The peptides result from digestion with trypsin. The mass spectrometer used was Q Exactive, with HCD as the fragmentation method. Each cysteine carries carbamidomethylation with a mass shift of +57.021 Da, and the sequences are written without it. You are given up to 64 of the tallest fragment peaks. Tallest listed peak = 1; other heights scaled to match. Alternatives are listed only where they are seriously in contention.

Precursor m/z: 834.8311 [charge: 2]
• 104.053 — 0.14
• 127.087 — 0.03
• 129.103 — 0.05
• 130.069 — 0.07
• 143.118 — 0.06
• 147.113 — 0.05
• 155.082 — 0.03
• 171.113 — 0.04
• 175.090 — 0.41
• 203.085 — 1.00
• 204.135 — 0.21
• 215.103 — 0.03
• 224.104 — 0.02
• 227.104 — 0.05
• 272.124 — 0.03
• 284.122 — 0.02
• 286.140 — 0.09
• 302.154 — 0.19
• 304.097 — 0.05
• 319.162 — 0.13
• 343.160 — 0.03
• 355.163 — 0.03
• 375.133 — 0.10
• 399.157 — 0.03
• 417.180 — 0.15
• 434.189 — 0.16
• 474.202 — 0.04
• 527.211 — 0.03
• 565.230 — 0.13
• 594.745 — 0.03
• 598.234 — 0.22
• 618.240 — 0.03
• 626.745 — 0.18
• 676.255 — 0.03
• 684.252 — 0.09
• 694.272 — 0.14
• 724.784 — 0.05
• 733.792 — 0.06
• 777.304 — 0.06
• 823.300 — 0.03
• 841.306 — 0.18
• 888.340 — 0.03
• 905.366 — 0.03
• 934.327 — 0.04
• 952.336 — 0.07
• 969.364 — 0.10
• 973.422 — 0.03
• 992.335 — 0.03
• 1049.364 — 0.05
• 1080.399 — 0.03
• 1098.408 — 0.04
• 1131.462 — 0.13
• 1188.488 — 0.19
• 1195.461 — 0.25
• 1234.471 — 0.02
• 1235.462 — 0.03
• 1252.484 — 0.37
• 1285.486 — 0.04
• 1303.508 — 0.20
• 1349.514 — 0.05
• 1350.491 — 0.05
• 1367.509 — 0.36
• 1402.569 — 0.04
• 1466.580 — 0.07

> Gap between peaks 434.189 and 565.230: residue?
gap=131.041; residue=methionine (M); residue mass=131.040

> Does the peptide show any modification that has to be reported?
Yes; oxidation on M9.

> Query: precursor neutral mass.
Using (m/z − 1.00728) × 2, the mass is 1667.648 Da.

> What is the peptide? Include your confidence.
MAVDGPEQM[Oxidation]EMDDGK
Confidence: confident, 99%
Other possibilities: n/a

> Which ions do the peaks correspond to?
  104.053 imm(M)
  127.087 GP-CO internal
  129.103 y1-H2O
  143.118 AV-CO internal
  147.113 y1
  155.082 GP internal
  171.113 AV internal
  175.090 a2
  203.085 b2
  204.135 y2
  215.103 VD internal
  227.104 PE internal
  272.124 VDG internal
  284.122 GPE internal
  286.140 AVD internal
  302.154 b3
  319.162 y3
  343.160 AVDG internal
  355.163 PEQ internal
  417.180 b4
  434.189 y4
  474.202 b5
  565.230 y5
  594.745 y11-CH4SO++
  598.234 y10++
  626.745 y11++
  676.255 y6-H2O
  684.252 y12++
  694.272 y6
  724.784 y13-H2O++
  733.792 y13++
  777.304 y7-CH4SO
  823.300 y7-H2O
  841.306 y7
  905.366 y8-CH4SO
  952.336 y8-NH3
  969.364 y8
  1080.399 y9-H2O
  1098.408 y9
  1131.462 y10-CH4SO
  1188.488 y11-CH4SO
  1195.461 y10
  1234.471 y11-H2O
  1252.484 y11
  1303.508 y12-CH4SO
  1350.491 b12
  1367.509 y12
  1466.580 y13

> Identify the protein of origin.
26S proteasome regulatory subunit 8 (PSMC5, F1NU79, Gallus gallus), residues 6 to 20.

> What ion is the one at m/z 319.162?
The peak at m/z 319.162 is the ion y3, which here means the last 3 residues (DGK), charge 1+.

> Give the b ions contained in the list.
b2, b3, b4, b5 and b12.

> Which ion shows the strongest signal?
The signal at m/z 203.085 is annotated b2: the first 2 residues (MA), charge 1+.